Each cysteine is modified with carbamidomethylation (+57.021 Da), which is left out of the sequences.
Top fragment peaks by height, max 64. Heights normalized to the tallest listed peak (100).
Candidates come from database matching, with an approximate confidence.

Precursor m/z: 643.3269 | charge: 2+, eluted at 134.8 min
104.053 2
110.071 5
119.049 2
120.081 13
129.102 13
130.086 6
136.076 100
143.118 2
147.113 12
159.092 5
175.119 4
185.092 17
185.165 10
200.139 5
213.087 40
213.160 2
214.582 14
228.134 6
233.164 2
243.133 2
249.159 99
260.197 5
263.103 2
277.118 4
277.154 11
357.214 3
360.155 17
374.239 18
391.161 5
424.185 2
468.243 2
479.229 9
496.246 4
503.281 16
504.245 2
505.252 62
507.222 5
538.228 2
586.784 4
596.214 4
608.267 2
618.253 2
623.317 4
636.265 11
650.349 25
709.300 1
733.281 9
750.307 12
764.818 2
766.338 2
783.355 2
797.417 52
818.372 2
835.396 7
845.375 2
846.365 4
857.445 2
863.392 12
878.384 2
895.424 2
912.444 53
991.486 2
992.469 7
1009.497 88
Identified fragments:
mz,ion
147.113,y1
260.197,y2
374.239,y3
503.281,y4
650.349,y5
797.417,y6
912.444,y7
1009.497,y8
505.252,y8²⁺
586.784,y9²⁺
277.154,b2
129.102,y1-H2O
130.086,y1-NH3
357.214,y3-NH3
895.424,y7-NH3
991.486,y8-H2O
992.469,y8-NH3
496.246,y8-H2O²⁺
249.159,a2
185.092,internal-PD-CO
200.139,internal-NL-CO
213.087,internal-PD
228.134,internal-NL
263.103,internal-DF
277.118,internal-FE
360.155,internal-PDF
391.161,internal-FEN
424.185,internal-FFE
504.245,internal-FENL
507.222,internal-PDFF
538.228,internal-FFEN
636.265,internal-PDFFE
750.307,internal-PDFFEN
120.081,imm F
136.076,imm Y
Sequence: IYPDFFENLK, very high
Modified residues: none; Formula: C63H88N12O17; Calculated mass: 1284.6390 Da; Matched intensity: 86%; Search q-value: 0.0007; Neutral mass: 1284.639 Da

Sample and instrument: Experimental condition: organism: microbial mat metagenome (Epsilon- and Gammaproteobacteria); material: filamentous microbial biofilm; setting: shallow-water marine gas vent, about 3 m depth; extract: total protein, Laemmli buffer and urea, in-gel trypsin digest; method: label-free nanoLC-MS/MS, C18, Q Exactive HF, data-dependent acquisition. Digestion protease: trypsin.